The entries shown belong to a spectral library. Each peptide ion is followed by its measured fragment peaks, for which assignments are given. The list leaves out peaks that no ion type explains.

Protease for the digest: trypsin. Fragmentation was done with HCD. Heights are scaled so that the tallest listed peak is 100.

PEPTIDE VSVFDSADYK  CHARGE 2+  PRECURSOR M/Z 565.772
120.081 38 immonium F
129.102 50 y_1-H2O
130.086 8 y_1-NH3
136.075 73 immonium Y
147.113 35 y_1
159.113 52 a_2
169.096 8 b_2-H2O
187.107 59 b_2
268.165 34 b_3-H2O
310.177 42 y_2
425.199 9 y_3
496.232 8 y_4
583.271 41 y_5
698.302 43 y_6
845.363 100 y_7
944.426 36 y_8
1031.479 54 y_9
Assignment confidence: confident

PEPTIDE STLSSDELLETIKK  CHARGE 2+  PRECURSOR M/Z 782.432
129.102 71 y_1-H2O
130.087 16 y_1-NH3
147.113 32 y_1
161.092 27 a_2
171.076 24 b_2-H2O
173.129 22 internal LS-CO
183.113 9 internal LS-H2O
187.144 16 internal TL-CO
189.087 60 b_2
197.129 8 internal TL-H2O
201.123 31 internal LS
215.139 15 internal TL
242.185 7 internal IK
243.134 7 internal EL
275.208 30 y_2
284.160 79 b_3-H2O
302.171 12 b_3
326.170 9 internal LET-H2O
344.183 7 internal LET
358.162 6 internal DEL
371.192 11 b_4-H2O
388.292 9 y_3
389.202 14 b_4
489.339 29 y_4
579.324 6 y_10-H2O^2+
588.329 12 y_10^2+
618.386 26 y_5
631.845 25 y_11^2+
679.378 6 y_12-H2O^2+
688.389 30 y_12^2+
731.470 34 y_6
773.423 13 precursor-H2O^2+
844.554 24 y_7
973.599 24 y_8
1088.624 31 y_9
1175.653 65 y_10
1244.682 11 y_11-H2O
1262.684 100 y_11
1375.772 24 y_12
Assignment confidence: confident